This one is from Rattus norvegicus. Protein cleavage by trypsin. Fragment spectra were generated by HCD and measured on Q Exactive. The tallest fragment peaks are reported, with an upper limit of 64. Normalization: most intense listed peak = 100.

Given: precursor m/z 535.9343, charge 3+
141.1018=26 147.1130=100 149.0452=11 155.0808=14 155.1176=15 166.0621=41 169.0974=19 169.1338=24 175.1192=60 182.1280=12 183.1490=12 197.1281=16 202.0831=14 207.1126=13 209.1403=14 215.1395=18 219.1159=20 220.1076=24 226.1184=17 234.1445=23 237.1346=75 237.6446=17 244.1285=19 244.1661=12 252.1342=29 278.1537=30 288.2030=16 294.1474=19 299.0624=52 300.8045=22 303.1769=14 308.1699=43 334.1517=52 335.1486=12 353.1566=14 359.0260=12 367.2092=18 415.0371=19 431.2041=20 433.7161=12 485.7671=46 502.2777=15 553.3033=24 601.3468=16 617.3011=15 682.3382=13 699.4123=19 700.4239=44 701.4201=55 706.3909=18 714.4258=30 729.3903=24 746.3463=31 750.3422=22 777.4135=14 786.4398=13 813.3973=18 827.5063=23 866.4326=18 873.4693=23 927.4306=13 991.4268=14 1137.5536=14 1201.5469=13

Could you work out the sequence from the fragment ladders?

Precursor m/z 535.9343 at 3+ works out to 1604.781 Da neutral mass.

y series, read from the C-terminus, starting from water plus a proton (19.018):
y1 147.1130: +128.0952 = K
y2 294.1474: +147.0344 = M(+15.99)
y3 431.2041: +137.0567 = H
y ion 617.3011: +186.0970 = possibly W, or S + V
y ion 746.3463: +129.0452 = E
y ion 991.4268: +245.0805 = possibly M + N
y ion 1201.5469: +210.1201 = possibly L/I + P
From the end of the y ladder to the whole peptide (MH+): 404.24 = a gap, not read here

Reading the b ions from the N-terminus, with a proton (1.007) as the start:
b2 237.1346: +236.1273 = possibly H + V
b3 308.1699: +71.0353 = A
b5 502.2777: +194.1078 = maybe P + P
b7 729.3903: +227.1126 = possibly L/I + N, or Q + V

Between the cleavages of b 308.1699 and y 1201.5469, by the precursor mass: 97.08 = P
Between the cleavages of b 502.2777 and y 1201.5469, by the precursor mass: 97.03 = P
Between the cleavages of b 502.2777 and y 991.4268, by the precursor mass: 113.09 = L/I
Between the cleavages of b 729.3903 and y 991.4268, by the precursor mass: 114.02 = N
Between the cleavages of b 729.3903 and y 746.3463, by the precursor mass: 131.06 = M

Putting the steps together: (236.1273 Da)APPLNME(186.0970 Da)HM[Oxidation]K. This is not a full sequence. L stands for leucine or isoleucine, which have the same mass.

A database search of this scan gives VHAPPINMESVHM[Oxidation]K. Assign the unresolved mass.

VH accounts for the 236.1273 gap (calc. 236.127).
SV accounts for the 186.0970 gap (calc. 186.100).
The peptide's calculated mass is 1604.780 Da.

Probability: 99%
Fragment annotation: 147.1130 -> y_1; 294.1474 -> y_2; 431.2041 -> y_3; 617.3011 -> y_5; 746.3463 -> y_6; 991.4268 -> y_8; 1201.5469 -> y_10; 237.1346 -> b_2; 308.1699 -> b_3; 502.2777 -> b_5; 729.3903 -> b_7; 367.2092 -> y_3-CH4SO; 553.3033 -> y_5-CH4SO; 927.4306 -> y_8-CH4SO; 209.1403 -> a_2